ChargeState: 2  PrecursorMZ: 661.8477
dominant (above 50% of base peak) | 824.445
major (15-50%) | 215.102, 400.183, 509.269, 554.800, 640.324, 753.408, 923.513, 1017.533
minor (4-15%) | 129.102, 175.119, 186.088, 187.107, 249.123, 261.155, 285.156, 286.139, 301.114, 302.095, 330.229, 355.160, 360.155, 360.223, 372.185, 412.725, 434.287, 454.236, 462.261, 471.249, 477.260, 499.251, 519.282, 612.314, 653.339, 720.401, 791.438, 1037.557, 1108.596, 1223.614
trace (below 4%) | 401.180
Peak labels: 824.45 = y6; 753.41 = y5; 400.18 = b4; 640.32 = y4; 923.51 = y7; 215.10 = b2; 554.80 = y9++; 1037.56 = y8; 612.31 = y10++; 1108.60 = y9; 477.26 = y3; 175.12 = y1; 499.25 = b5; 301.11 = int(DAN); 286.14 = b3; 519.28 = y8++; 186.09 = int(AN); 1223.61 = y10; 653.34 = precursor-NH3++; 285.16 = int(ANV); 187.11 = a2; 372.19 = a4; 462.26 = y7++; 412.73 = y6++
Proposed sequence: VDANVALYC[Propionamide]KR, 0.75
Neutral mass: 1321.681 Da

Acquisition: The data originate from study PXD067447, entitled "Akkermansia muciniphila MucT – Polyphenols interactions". The specimen is from Akkermansia muciniphila ATCC BAA-835. Recorded for this sample: strain: MucT (ATCC BAA-835); material: cells; medium: basal medium; treatment: vehicle control; time: 12 h. Digestion protease: trypsin. MS2 spectra: HCD, acquired on Orbitrap Exploris 480.